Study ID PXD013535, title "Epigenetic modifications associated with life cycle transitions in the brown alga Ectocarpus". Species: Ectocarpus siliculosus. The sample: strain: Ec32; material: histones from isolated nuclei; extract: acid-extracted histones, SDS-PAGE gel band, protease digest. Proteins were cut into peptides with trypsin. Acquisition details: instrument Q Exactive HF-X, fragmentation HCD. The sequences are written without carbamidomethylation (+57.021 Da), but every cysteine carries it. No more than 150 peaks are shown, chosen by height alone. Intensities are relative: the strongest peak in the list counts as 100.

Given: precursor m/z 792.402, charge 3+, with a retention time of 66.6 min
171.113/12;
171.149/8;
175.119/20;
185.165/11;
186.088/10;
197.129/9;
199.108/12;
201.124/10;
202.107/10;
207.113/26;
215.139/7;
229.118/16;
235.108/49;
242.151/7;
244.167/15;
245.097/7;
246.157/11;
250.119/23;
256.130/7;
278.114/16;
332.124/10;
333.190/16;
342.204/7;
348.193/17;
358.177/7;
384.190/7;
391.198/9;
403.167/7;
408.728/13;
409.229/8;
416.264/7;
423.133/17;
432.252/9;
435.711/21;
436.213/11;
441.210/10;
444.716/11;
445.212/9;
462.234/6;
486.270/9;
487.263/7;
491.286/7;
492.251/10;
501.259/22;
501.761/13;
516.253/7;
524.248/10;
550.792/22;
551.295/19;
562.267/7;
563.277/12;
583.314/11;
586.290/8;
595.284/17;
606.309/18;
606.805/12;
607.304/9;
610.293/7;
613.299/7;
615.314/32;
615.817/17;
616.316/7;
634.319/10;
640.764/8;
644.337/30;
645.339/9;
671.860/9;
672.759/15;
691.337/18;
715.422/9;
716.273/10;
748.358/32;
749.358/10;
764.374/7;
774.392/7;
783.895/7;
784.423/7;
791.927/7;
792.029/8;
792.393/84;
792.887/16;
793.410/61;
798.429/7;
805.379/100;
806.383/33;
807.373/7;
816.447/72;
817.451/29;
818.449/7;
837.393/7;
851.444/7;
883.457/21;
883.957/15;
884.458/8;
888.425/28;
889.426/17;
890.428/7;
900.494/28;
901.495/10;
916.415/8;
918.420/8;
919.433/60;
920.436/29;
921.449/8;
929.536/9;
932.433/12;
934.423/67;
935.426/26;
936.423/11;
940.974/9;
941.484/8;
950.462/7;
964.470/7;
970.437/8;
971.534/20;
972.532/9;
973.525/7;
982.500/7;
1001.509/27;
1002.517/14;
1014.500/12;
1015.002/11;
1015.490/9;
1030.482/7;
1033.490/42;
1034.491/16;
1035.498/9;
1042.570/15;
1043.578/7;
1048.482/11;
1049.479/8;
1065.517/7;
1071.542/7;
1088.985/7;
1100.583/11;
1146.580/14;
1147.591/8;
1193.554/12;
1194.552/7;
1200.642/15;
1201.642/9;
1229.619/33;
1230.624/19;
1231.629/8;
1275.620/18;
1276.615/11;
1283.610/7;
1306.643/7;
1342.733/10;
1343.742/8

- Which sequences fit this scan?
  * RTLDGTPM[Oxidation]IVEIVEGGGATESAR 99%

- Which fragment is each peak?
  int. TP-CO 171.113
y1 175.119
int. GGA 186.088
int. TL-H2O 197.129
int. TP 199.108
int. LD-CO 201.124
int. TL 215.139
int. LD 229.118
int. PM[Oxidation] 245.097
y2 246.157
int. GTP 256.130
y3 333.190
int. IVE 342.204
int. PM[Oxidation]I 358.177
int. GTPM[Oxidation] 403.167
b8-H2O++ 435.711
b8-H2O++ isotope 436.213
b8++ 444.716
y4 462.234
b4 486.270
b9-H2O++ 492.251
b9++ 501.259
b9++ isotope 501.761
b10++ 550.792
b10++ isotope 551.295
y5 563.277
int. PM[Oxidation]IVE 586.290
b11-H2O++ 606.309
b11-H2O++ isotope 606.805
b11-H2O++ 2nd isotope 607.304
b11++ 615.314
b11++ isotope 615.817
b11++ 2nd isotope 616.316
y6 634.319
b6 644.337
b6 isotope 645.339
b12++ 671.860
y7 691.337
y8 748.358
y8 isotope 749.358
y9 805.379
y9 isotope 806.383
b8 888.425
b8 isotope 889.426
b8 2nd isotope 890.428
y10-H2O 916.415
y10 934.423
y10 isotope 935.426
y10 2nd isotope 936.423
b9 1001.509
b9 isotope 1002.517
y11-H2O 1015.490
y11 1033.490
y11 isotope 1034.491
y11 2nd isotope 1035.498
b21++ 1065.517
b10 1100.583
y12 1146.580
y12 isotope 1147.591
b11 1229.619
b11 isotope 1230.624
b11 2nd isotope 1231.629
y13 1275.620
y13 isotope 1276.615